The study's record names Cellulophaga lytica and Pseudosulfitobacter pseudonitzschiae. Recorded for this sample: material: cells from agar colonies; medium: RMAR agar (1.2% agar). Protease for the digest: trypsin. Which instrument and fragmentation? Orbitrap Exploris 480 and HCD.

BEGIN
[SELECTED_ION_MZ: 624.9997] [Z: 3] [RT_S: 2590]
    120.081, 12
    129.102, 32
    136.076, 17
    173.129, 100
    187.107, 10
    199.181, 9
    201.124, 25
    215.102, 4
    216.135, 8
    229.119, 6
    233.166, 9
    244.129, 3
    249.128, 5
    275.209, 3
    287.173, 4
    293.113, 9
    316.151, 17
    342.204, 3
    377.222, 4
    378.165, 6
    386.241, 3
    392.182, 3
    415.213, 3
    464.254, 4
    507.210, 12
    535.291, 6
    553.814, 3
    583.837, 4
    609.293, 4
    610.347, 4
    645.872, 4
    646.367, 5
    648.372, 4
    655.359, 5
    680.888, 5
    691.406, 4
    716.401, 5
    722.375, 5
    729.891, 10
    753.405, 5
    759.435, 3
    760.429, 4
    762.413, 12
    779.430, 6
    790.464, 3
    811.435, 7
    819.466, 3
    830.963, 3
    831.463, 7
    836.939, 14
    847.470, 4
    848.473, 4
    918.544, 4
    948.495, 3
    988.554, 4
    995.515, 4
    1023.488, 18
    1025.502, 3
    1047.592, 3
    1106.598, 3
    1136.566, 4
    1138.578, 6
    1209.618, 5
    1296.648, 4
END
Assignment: SIDVYEVQKYLASKVM
Confidence: confident
Modified residues: none
Molecular formula: C85H137N19O26S
Theoretical neutral mass: 1871.9703 Da
Precursor mass error: +3.7 ppm
Intensity explained: 57%
Backbone bonds with an ion: 10 of 15
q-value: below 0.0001
Precursor neutral mass: 1871.977 Da
Ion assignments:
173.129	a2
201.124	b2
136.076	imm(Y)
316.151	b3
836.939	y14²⁺
507.210	internal DVYE
729.891	y12²⁺
187.107	internal DV-CO
293.113	internal YE
216.135	internal SK
811.435	y7
779.430	y13²⁺
535.291	y5
229.119	internal ID
378.165	internal DVY
249.128	y2
377.222	y3
215.102	internal DV
583.837	y10²⁺
287.173	internal ASK
464.254	y4
648.372	y6
415.213	b4
392.182	internal VYE
386.241	internal ASKV